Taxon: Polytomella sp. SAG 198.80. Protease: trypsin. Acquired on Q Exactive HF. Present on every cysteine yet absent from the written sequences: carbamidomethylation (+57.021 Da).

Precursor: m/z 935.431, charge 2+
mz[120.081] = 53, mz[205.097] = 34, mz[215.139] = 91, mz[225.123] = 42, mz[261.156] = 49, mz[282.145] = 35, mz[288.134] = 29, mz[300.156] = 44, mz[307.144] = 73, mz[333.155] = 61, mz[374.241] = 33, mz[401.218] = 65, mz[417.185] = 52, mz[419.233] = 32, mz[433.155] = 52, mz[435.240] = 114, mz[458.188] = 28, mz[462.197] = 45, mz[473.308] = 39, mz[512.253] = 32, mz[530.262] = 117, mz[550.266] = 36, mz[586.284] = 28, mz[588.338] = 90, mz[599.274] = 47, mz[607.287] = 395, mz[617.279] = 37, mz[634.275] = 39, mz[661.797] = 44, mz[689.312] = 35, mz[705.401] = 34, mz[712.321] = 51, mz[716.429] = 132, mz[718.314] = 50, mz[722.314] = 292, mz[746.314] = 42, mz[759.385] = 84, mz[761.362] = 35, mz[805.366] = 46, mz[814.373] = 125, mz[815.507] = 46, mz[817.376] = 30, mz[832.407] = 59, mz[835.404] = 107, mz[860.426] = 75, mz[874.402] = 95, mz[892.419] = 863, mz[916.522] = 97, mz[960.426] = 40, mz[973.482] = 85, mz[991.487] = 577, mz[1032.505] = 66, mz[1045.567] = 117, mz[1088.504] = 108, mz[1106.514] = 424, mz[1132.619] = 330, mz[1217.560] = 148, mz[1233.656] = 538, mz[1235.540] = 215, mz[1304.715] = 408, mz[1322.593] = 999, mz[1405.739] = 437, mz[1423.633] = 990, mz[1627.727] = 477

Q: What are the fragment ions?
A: 307.144: y2; 435.240: y3; 550.266: y4; 607.287: y5; 722.314: y6; 835.404: y7; 892.419: y8; 991.487: y9; 1106.514: y10; 1322.593: y12; 661.797: y12²⁺; 1423.633: y13; 712.321: y13²⁺; 1627.727: y15; 814.373: y15²⁺; 300.156: b3; 874.402: y8-H2O; 973.482: y9-H2O; 1088.504: y10-H2O; 805.366: y15-H2O²⁺; 225.123: b2-H2O; 282.145: b3-H2O; 530.262: b5-H2O; 960.426: b9-H2O; 215.139: a2; 205.097: int GF; 433.155: int TSED; 120.081: imm F

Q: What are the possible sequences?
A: EIGFTSEDVGLDGDKCK - firm

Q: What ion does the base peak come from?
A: m/z 1322.593 is due to y12, that is, the last 12 residues (SEDVGLDGDKCK), charge 1+.

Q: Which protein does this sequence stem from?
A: S-adenosylmethionine synthase (PPAR00522_LOCUS7771, A0A7S0YBR9, Polytomella parva), residues 78 to 94.

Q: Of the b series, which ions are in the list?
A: b3.

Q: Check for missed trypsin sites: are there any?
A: The chain stayed uncut after K15, which makes 1.